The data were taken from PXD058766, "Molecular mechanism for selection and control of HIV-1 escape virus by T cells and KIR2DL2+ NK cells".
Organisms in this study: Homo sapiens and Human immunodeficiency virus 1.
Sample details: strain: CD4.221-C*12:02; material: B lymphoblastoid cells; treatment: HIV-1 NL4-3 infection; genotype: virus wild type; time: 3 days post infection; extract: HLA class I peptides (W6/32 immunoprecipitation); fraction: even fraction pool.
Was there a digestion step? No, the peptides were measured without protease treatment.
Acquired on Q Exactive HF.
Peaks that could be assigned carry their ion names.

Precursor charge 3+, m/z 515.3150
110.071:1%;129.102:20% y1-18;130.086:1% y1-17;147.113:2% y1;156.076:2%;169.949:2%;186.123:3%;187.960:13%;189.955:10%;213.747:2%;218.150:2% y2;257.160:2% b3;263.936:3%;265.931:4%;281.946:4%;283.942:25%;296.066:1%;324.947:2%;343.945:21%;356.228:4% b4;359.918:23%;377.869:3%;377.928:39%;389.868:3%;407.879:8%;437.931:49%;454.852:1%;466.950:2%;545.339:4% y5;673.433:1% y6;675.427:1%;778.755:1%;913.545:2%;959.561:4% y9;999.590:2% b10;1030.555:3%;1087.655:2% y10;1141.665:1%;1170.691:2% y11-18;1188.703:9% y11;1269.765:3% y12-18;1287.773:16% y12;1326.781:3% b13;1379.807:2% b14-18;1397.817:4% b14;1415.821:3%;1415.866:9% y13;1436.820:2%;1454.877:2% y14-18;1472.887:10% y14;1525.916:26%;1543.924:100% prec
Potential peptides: {"AGKVTKSAQKAQKAK": "high, 99%"}
Modifications: none
Elemental formula: C66H122N22O20
Calculated mass: 1542.9206 Da
Intensity explained: 44%
Backbone bonds with an ion: 10 of 14
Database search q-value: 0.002
Measured neutral mass: 1542.923 Da
Order not fixed by the main ion series: S7-Q9, A11-K13